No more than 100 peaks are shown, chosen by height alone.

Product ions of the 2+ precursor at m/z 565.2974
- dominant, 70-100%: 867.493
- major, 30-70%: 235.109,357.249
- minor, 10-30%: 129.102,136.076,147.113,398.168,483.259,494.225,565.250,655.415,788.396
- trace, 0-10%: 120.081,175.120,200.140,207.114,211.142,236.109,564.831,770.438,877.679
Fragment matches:
ion	m/z
y1 +K	147.113
y3 +PI	357.249
y6 +NAI	655.415
y7 +D	770.438
y8 +P	867.493
y1-H2O	129.102
a2	235.109
int. IP	211.142
int. PDNA	398.168
Imm-F	120.081
ID: DFPDNAIPIK
P(correct): 99%
Modifications: none | Molecular formula: C52H80N12O16 | Precursor mass error: -1.1 ppm | Intensity explained: 71% | Measured neutral mass: 1128.580 Da

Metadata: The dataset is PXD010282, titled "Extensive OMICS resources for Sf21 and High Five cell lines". The study's record names Spodoptera frugiperda and Trichoplusia ni. Proteolysis was carried out with trypsin. Charge deconvolution was applied to those fragments whose charge was readable.